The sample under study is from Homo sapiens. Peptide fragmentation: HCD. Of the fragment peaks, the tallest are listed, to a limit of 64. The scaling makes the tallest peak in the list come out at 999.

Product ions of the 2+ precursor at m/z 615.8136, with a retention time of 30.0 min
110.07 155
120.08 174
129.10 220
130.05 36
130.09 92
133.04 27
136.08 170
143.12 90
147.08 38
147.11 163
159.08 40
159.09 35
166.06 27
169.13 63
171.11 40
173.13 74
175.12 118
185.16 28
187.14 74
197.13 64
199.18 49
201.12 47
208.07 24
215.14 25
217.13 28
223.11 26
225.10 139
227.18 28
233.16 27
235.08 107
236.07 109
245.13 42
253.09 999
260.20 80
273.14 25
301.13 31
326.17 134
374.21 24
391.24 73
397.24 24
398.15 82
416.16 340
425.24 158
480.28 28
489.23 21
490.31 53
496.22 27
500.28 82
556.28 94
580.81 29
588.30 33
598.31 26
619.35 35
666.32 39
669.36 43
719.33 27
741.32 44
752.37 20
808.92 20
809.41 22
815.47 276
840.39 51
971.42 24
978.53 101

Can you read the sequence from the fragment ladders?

Since the precursor at m/z 615.8136 has charge 2+, its neutral mass is 1229.613 Da.

y series | from C-terminus | start H2O + H+ (19.018):
y1 147.11: +128.09 = K
y2 260.20: +113.09 = L/I
y3 391.24: +131.04 = M
y4 490.31: +99.07 = V
y5 619.35: +129.04 = E
y7 815.47: +196.12 = perhaps P + V (order unknown)
y8 978.53: +163.06 = Y
Delta mass, final y ion to intact peptide (MH+): 252.09 = perhaps D + H (order unknown)

Series: b; read from: N-terminus; start: a proton (1.007):
b2 253.09: +252.08 = perhaps D + H (order unknown)
b3 416.16: +163.07 = Y
b? 741.32: +325.16 = a gap, not read here
b? 840.39: +99.07 = V
b? 971.42: +131.03 = M
Remaining mass between the last b ion and MH+ - H2O: 241.19 = perhaps K + L/I (order unknown)

These singly charged ions give only part of the sequence: (252.08 Da)Y(196.12 Da)EVMLK. Leu and Ile weigh the same, so both are written L.

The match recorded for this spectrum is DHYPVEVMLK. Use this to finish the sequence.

- DH: calculated 252.086, observed 252.08
- PV: calculated 196.121, observed 196.12
Its calculated mass is 1229.611 Da, and the precursor gives 1229.613.

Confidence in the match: 99%
Assigned peaks: 110.07 imm(H); 129.10 y1-18; 130.09 y1-17; 136.08 imm(Y); 147.11 y1; 169.13 PV-28 internal; 197.13 PV internal; 225.10 a2; 235.08 b2-18; 253.09 b2; 260.20 y2; 273.14 HY-28 internal; 301.13 HY internal; 326.17 PVE internal; 374.21 y3-17; 391.24 y3; 398.15 b3-18; 416.16 b3; 425.24 PVEV internal; 489.23 YPVE internal; 490.31 y4; 556.28 PVEVM internal; 619.35 y5; 669.36 PVEVML internal; 741.32 b6; 815.47 y7; 840.39 b7; 971.42 b8; 978.53 y8